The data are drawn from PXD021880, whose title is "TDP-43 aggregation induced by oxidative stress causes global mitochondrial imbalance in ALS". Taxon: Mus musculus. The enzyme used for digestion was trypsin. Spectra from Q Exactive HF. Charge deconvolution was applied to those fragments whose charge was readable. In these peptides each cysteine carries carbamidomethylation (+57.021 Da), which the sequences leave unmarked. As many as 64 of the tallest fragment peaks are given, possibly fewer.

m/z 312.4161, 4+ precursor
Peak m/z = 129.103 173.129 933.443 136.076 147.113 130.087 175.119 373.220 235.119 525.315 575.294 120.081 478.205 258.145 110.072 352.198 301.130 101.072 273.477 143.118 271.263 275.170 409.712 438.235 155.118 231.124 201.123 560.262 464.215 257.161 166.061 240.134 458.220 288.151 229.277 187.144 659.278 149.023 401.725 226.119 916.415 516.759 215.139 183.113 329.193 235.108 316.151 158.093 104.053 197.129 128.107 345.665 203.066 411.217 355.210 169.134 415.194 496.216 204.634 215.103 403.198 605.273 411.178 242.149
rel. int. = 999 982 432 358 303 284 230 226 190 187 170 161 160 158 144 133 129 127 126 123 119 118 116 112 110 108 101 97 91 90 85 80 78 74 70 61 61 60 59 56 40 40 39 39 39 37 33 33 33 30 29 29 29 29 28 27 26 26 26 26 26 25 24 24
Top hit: ITVDDKHYQK
Reliability: confident, 99%
Calculated mass: 1245.6354 Da | Error: -0.0 ppm | Share of listed intensity explained: 50% | Precursor neutral mass: 1245.635 Da | Residues the ladder does not order: I1-T2
Ion assignments: 129.103 is y1-H2O, 933.443 is y7, 136.076 is Y immonium, 147.113 is y1, 130.087 is y1-NH3, 575.294 is y4, 258.145 is y2-NH3, 110.072 is H immonium, 352.198 is y5^2, 101.072 is Q immonium, 273.477 is y6^3, 275.170 is y2, 409.712 is y6^2, 438.235 is y3, 257.161 is y2-H2O, 458.220 is y7-H2O^2, 288.151 is y4^2, 187.144 is a2, 916.415 is y7-NH3, 516.759 is y8^2, 215.139 is b2, 316.151 is int(TVD), 197.129 is b2-H2O, 496.216 is int(DDKH)